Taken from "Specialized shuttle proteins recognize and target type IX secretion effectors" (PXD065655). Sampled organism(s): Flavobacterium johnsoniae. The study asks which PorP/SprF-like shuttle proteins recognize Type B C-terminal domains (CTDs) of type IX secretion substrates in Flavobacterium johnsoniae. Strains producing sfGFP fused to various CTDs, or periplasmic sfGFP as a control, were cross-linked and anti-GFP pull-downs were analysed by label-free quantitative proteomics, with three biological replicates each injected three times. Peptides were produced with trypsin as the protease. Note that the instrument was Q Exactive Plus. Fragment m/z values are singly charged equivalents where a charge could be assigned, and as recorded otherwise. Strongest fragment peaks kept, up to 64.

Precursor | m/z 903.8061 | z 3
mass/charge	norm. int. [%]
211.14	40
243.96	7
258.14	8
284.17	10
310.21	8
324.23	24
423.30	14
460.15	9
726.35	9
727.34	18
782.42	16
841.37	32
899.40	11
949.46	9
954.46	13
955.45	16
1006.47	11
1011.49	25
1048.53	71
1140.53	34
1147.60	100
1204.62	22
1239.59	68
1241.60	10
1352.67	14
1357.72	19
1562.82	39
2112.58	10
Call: SKGEELFTGVVPILVE(cam)LDGDVNGHK
Posterior probability: 35%
Measured neutral mass: 2708.396 Da
Identified fragments: 1147.60 -> b11; 1048.53 -> b10; 1239.59 -> y11; 211.14 -> PI internal; 1562.82 -> y14; 1140.53 -> y10; 841.37 -> y8; 324.23 -> PIL internal; 1204.62 -> b23-H2O^2; 1357.72 -> b13; 423.30 -> VPIL internal; 1352.67 -> y12; 954.46 -> y9; 284.17 -> y2; 949.46 -> b9; 726.35 -> y7; 258.14 -> TGV internal; 310.21 -> VPI internal